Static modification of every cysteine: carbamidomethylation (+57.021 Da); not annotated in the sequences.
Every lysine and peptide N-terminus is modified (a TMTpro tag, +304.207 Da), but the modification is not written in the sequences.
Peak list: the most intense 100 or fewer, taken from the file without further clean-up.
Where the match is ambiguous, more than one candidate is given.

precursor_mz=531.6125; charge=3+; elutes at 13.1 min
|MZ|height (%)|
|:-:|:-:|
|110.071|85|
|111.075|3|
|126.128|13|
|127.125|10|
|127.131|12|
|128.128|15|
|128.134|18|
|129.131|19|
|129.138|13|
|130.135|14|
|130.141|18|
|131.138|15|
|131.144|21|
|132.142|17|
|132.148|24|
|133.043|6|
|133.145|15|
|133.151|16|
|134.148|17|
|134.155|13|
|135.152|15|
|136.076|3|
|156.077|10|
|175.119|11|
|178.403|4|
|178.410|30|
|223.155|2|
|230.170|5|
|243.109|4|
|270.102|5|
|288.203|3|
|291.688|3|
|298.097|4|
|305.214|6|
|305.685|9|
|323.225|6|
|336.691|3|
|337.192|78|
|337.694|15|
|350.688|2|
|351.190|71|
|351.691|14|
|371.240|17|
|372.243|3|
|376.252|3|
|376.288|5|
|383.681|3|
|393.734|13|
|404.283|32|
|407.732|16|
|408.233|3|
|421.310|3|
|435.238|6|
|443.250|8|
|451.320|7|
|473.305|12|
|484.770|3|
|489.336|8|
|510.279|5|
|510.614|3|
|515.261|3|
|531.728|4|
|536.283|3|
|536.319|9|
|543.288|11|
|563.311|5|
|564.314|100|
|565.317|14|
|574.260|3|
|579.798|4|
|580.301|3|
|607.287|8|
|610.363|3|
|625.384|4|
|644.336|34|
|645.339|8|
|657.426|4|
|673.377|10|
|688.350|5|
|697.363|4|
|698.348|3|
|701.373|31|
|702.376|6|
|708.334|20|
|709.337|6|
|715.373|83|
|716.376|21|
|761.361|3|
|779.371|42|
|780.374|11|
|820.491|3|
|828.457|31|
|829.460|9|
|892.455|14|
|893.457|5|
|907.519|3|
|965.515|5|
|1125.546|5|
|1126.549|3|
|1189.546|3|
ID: VCHLATGDM(+15.99)LR - 0.99
Formula: C60[13C]7H114N18[15N]2O20S2; Calculated mass: 1591.8135 Da; Precursor mass error: +1.3 ppm; Backbone bonds with an ion: 9 of 10; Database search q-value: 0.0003; Order taken from the database: G7-D8
Explained peaks: 110.071 immonium H; 111.075 immonium H iso1; 126.128 reporter ion; 127.125 reporter ion; 127.131 reporter ion; 128.128 reporter ion; 128.134 reporter ion; 129.131 reporter ion; 129.138 reporter ion; 130.135 reporter ion; 130.141 reporter ion; 131.138 reporter ion; 131.144 reporter ion; 132.142 reporter ion; 132.148 reporter ion; 133.043 immonium C(cam); 133.145 reporter ion; 133.151 reporter ion; 134.148 reporter ion; 134.155 reporter ion; 135.152 reporter ion; 175.119 y1+; 270.102 internal CH-CO; 288.203 y2+; 298.097 internal CH; 305.214 whole tag; 351.190 b3++; 351.691 b3++ iso1; 371.240 y3-CH4SO+; 372.243 y3-CH4SO+ iso1; 376.288 a1+; 404.283 b1+; 407.732 b4++; 408.233 b4++ iso1; 435.238 y3+; 443.250 b5++; 484.770 b6-H2O++; 510.279 precursor-CH4SO+++; 510.614 precursor-CH4SO+++ iso1; 515.261 y9++; 536.319 a2+; 543.288 y5-CH4SO+; 564.314 b2+; 565.317 b2+ iso1; 579.798 b8++; 580.301 b8++ iso1; 607.287 y5+; 644.336 y6-CH4SO+; 645.339 y6-CH4SO+ iso1; 673.377 a3+; 701.373 b3+; 702.376 b3+ iso1; 708.334 y6+; 709.337 y6+ iso1; 715.373 y7-CH4SO+; 716.376 y7-CH4SO+ iso1; 761.361 y7-H2O+; 779.371 y7+; 780.374 y7+ iso1; 828.457 y8-CH4SO+; 829.460 y8-CH4SO+ iso1; 892.455 y8+; 893.457 y8+ iso1; 965.515 y9-CH4SO+; 1125.546 y10-CH4SO+; 1126.549 y10-CH4SO+ iso1; 1189.546 y10+

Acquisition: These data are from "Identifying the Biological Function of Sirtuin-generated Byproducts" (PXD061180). The specimen is from Homo sapiens. Proteins were proteolysed with trypsin. Acquired on Orbitrap Fusion Lumos with HCD.